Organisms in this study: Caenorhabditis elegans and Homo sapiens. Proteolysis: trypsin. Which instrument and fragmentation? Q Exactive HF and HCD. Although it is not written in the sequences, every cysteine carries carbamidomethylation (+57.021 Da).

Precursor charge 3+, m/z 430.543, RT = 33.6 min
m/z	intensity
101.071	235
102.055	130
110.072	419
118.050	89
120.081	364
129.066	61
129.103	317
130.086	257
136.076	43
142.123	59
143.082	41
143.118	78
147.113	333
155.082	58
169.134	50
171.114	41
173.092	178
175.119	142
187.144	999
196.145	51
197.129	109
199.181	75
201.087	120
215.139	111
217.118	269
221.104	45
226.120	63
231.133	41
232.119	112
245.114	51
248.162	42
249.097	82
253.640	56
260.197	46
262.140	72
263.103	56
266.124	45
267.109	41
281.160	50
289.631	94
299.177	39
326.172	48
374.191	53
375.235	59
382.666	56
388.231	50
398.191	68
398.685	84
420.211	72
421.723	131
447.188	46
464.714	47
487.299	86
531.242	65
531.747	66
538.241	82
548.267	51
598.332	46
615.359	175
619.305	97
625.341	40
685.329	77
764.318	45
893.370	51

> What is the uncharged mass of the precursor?
1288.607 Da. Working: subtract the proton mass 1.00728 from the m/z, then multiply by 3.

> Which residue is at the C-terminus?
Lysine, symbol K.

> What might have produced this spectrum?
TIFDQHQGTDK, probability 99%

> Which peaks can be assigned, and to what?
| m/z | ion |
|---|---|
| 101.071 | imm Q |
| 110.072 | imm H |
| 120.081 | imm F |
| 129.103 | y_1-H2O |
| 130.086 | y_1-NH3 |
| 147.113 | y_1 |
| 173.092 | y_3-H2O^2 |
| 187.144 | a_2 |
| 197.129 | b_2-H2O |
| 215.139 | b_2 |
| 245.114 | y_2-NH3 |
| 262.140 | y_2 |
| 263.103 | int. FD |
| 266.124 | y_5-NH3^2 |
| 398.191 | y_7-H2O^2 |
| 398.685 | y_7-NH3^2 |
| 420.211 | y_4 |
| 464.714 | y_8^2 |
| 531.242 | y_5-NH3 |
| 538.241 | y_9^2 |
| 548.267 | y_5 |
| 685.329 | y_6 |

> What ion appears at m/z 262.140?
The ion y_2 gives the peak at m/z 262.140; it corresponds to the last 2 residues (DK), charge 1+.

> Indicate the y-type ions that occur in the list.
y1, y2, y4, y5, y6, y8 and y9.

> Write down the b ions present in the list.
b2.